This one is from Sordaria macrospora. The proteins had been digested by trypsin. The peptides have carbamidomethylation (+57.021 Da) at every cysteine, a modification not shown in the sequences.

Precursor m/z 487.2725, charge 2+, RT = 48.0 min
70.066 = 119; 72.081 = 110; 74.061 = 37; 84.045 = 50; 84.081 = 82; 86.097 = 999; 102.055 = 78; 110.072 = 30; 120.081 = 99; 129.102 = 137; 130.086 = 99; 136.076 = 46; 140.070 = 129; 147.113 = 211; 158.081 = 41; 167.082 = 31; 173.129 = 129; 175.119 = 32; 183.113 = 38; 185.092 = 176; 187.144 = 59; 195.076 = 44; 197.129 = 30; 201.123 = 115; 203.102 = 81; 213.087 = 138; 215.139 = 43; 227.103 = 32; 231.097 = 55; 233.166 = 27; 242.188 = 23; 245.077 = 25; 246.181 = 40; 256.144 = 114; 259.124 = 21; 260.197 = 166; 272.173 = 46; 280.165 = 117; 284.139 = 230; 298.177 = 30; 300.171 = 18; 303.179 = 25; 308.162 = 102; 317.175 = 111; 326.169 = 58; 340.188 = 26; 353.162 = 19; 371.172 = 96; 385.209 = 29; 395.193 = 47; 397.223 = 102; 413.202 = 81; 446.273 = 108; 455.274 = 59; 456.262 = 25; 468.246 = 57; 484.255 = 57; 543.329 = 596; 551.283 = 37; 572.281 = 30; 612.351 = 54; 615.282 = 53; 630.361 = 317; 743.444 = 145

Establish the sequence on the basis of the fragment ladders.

A precursor at m/z 487.2725 with charge 2+ means a neutral mass of 972.530 Da.

The y ions, taken from the C-terminus, build up from water plus a proton (19.018):
y1 147.113: +128.095 = K
y2 260.197: +113.084 = L/I
y3 446.273: +186.076 = W
y4 543.329: +97.056 = P
y5 630.361: +87.032 = S
y6 743.444: +113.083 = L/I
Whole peptide (MH+) minus the last y ion: 230.09 = a gap, perhaps E + T, or M + V

Sequence with mass gaps: {230.09}LSPWLK. L is written for L/I.

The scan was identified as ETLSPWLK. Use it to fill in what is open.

230.09 Da is ET, whose residues add up to 230.090.
The whole peptide comes to 972.528 Da, against 972.530 measured.

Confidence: 99%
Assignments:
70.066  imm P
74.061  imm T
84.045  imm E-H2O
84.081  imm K-NH3
86.097  imm L/I
102.055  a1
129.102  y1-H2O
130.086  y1-NH3
147.113  y1
167.082  int(SP-H2O)
173.129  int(LS-CO)
183.113  int(LS-H2O)
185.092  int(SP)
187.144  int(TL-CO)
197.129  int(TL-H2O)
201.123  int(LS)
203.102  a2
213.087  b2-H2O
215.139  int(TL)
231.097  b2
242.188  y2-H2O
256.144  int(PW-CO)
260.197  y2
280.165  int(LSP-H2O)
284.139  int(PW)
298.177  int(LSP)
300.171  int(WL)
326.169  b3-H2O
353.162  int(SPW-H2O)
371.172  int(SPW)
397.223  int(PWL)
413.202  b4-H2O
446.273  y3
484.255  int(LSPW)
543.329  y4
612.351  y5-H2O
630.361  y5
743.444  y6